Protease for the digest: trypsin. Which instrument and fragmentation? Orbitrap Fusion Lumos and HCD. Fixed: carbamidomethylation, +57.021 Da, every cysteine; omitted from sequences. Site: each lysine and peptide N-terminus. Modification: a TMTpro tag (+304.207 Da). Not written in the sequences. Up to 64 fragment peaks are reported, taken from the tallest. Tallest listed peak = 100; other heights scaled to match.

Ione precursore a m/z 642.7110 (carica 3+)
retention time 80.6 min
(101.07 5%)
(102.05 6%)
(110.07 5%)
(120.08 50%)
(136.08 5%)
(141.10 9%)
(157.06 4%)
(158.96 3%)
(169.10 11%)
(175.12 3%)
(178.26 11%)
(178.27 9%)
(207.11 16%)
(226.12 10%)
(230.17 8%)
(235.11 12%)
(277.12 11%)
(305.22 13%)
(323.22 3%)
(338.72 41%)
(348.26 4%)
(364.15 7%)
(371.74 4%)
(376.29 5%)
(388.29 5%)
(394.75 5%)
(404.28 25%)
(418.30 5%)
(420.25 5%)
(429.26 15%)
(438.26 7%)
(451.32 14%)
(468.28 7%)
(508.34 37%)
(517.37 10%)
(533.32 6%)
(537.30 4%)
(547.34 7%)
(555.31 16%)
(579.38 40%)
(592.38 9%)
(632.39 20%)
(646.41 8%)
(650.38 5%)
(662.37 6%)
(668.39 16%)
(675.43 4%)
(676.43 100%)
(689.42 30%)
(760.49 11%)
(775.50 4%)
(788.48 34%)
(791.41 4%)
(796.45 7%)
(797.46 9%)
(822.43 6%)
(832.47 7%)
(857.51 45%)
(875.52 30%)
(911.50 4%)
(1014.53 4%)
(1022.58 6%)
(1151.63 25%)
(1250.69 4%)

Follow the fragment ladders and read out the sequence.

At charge 3+, a precursor m/z of 642.7110 gives a neutral mass of 1925.111 Da.

From a start of water plus a proton (19.018), the y ions read from the C-terminal end:
y1 451.32: +432.30 = K(+304.21)
y2 508.34: +57.02 = G
y3 579.38: +71.04 = A
y4 676.43: +97.05 = P
y5 775.50: +99.07 = V
MH+ minus the last y ion: 1150.62 = a stretch that the mass alone does not identify

b ions: N-terminus first, starting mass one proton (1.007):
b1 404.28: +403.27 = V with the terminal +304.21
b2 517.37: +113.09 = L/I
b3 632.39: +115.02 = possibly D
b4 689.42: +57.03 = G
b5 788.48: +99.06 = V
b6 875.52: +87.04 = S
b7 1022.58: +147.06 = F
b8 1151.63: +129.05 = E
b9 1250.69: +99.06 = V

From these steps alone: VL<gap 115.02>GVSFEVPAGK. L stands for leucine or isoleucine, which have the same mass.

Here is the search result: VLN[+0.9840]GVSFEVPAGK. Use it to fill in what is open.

115.02: N[+0.9840], 115.027 by calculation
The peptide's calculated mass is 1925.112 Da.

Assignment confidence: near certain, 99%
Annotated peaks: imm(E) at 102.05, imm(F) at 120.08, internal PA-CO at 141.10, internal PA at 169.10, internal SF-CO at 207.11, internal PAG at 226.12, internal SF at 235.11, internal FE at 277.12, whole tag at 305.22, y4++ at 338.72, internal SFE at 364.15, a1 at 376.29, b1 at 404.28, y1 at 451.32, y2 at 508.34, b2 at 517.37, y3 at 579.38, b3 at 632.39, y4 at 676.43, b4 at 689.42, a5 at 760.49, y5 at 775.50, b5 at 788.48, b6-H2O at 857.51, b6 at 875.52, b7 at 1022.58, b8 at 1151.63, b9 at 1250.69